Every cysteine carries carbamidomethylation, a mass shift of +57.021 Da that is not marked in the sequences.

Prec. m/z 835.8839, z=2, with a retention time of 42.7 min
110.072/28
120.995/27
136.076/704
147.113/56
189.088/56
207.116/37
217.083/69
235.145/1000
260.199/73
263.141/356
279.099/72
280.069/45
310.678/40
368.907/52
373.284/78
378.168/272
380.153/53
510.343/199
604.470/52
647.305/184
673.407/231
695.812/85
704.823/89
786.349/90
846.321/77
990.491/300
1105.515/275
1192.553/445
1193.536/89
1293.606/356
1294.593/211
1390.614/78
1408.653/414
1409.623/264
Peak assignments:
y1+ +K 147.113
y2+ +L 260.199
y3+ +L 373.284
y4+ +H 510.343
y5+ +Y 673.407
y8+ +SDD 990.491
y9+ +D 1105.515
y10+ +S 1192.553
y11+ +T 1293.606
y11++ 647.305
y12++ +D 704.823
y13++ +Y 786.349
b2+ +VY 263.141
b3+ +D 378.168
y12-H2O+ 1390.614
y12-H2O++ 695.812
a2+ 235.145
internal TS 189.088
internal DT 217.083
internal YD 279.099
imm(H) 110.072
imm(Y) 136.076
Sequences that fit:
* VYDTSDSDDYHLLK: firm
Calculated mass: 1669.7471 Da; Matched intensity: 79%

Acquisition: Sample source (organism): Homo sapiens. MS2 fragmentation method: HCD.